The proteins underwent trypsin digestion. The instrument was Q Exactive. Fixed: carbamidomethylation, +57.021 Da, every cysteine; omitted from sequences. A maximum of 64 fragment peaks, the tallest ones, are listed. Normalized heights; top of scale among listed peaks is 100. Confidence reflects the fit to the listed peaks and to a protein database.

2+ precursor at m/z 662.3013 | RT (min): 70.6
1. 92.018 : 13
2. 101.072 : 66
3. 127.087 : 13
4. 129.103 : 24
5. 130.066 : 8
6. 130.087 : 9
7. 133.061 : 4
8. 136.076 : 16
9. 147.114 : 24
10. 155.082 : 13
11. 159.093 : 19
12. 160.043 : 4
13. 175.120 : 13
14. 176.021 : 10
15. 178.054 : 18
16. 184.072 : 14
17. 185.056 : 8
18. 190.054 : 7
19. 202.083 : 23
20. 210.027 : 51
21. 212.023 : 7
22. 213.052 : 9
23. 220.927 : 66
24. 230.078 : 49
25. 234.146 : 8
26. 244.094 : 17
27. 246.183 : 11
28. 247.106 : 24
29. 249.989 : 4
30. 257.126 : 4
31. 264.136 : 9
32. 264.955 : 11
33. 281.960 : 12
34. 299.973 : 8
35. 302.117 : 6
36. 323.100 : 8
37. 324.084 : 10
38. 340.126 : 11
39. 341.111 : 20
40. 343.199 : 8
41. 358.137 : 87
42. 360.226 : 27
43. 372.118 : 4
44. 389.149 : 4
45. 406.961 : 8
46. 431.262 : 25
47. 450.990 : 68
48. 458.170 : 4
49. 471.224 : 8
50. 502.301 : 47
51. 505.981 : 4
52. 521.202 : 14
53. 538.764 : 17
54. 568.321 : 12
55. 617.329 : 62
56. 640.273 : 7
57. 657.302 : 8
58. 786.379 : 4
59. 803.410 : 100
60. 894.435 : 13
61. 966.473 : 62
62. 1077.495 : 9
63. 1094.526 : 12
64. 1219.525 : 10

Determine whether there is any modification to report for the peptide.
No modification to report.

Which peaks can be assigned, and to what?
y(1) +K at 147.114, y(2) +V at 246.183, y(3) +N at 360.226, y(4) +A at 431.262, y(5) +A at 502.301, y(6) +D at 617.329, y(7) +W at 803.410, y(8) +Y at 966.473, y(9) +Q at 1094.526, b(2) +ND at 230.078, b(3) +Q at 358.137, b(4) +Y at 521.202, y(1)-H2O at 129.103, y(1)-NH3 at 130.087, y(3)-NH3 at 343.199, y(7)-NH3 at 786.379, y(9)-H2O²⁺ at 538.764, b(2)-NH3 at 213.052, b(3)-H2O at 340.126, b(3)-NH3 at 341.111, a(2) at 202.083, internal-DQ at 244.094, internal-AAN at 257.126, internal-WD at 302.117, Q immonium at 101.072, Y immonium at 136.076, W immonium at 159.093

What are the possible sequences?
NDQYWDAANVK (confidence 99%)

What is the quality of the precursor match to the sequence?
The calculated m/z is 662.3018, so the error is -0.8 ppm.

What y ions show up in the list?
y1, y2, y3, y4, y5, y6, y7, y8 and y9.